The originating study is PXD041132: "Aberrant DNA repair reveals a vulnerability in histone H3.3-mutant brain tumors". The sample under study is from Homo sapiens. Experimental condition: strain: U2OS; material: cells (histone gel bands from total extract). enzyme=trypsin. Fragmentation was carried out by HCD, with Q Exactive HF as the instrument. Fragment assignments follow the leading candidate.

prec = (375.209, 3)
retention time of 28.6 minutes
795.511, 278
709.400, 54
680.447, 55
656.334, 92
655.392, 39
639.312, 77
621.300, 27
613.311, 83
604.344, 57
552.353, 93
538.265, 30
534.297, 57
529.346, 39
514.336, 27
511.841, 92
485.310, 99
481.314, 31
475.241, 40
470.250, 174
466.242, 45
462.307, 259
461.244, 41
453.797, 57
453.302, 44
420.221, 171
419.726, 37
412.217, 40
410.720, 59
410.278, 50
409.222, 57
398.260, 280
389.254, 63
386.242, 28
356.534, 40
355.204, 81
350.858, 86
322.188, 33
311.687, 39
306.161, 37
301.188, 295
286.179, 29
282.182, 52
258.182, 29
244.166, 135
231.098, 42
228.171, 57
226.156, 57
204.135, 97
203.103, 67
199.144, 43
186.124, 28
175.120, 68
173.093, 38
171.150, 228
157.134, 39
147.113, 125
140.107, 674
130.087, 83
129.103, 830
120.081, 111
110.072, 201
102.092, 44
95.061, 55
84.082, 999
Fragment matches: 147.113 y1, 204.135 y2, 301.188 y3, 485.310 y4, 311.687 y5^2, 709.400 y6, 355.204 y6^2, 419.726 y7^2, 470.250 y8^2, 286.179 b2, 639.312 b5, 412.217 b6^2, 129.103 y1-18, 130.087 y1-17, 186.124 y2-18, 410.720 y7-18^2, 461.244 y8-18^2, 621.300 b5-18, 157.134 a1, 258.182 a2, 409.222 int. SHK(+56.03), 538.265 int. ESHK(+56.03), 84.082 immonium K-17, 110.072 immonium H
Best candidate: K(+56.03)TESHK(+56.03)PGK
Estimated confidence: 80%
Other contenders: (+56.03)-KTESHK(+56.03)PGK [5%]
Source protein: Histone H2A type 2-B (H2AC21, Q8IUE6) | Measured neutral mass: 1122.605 Da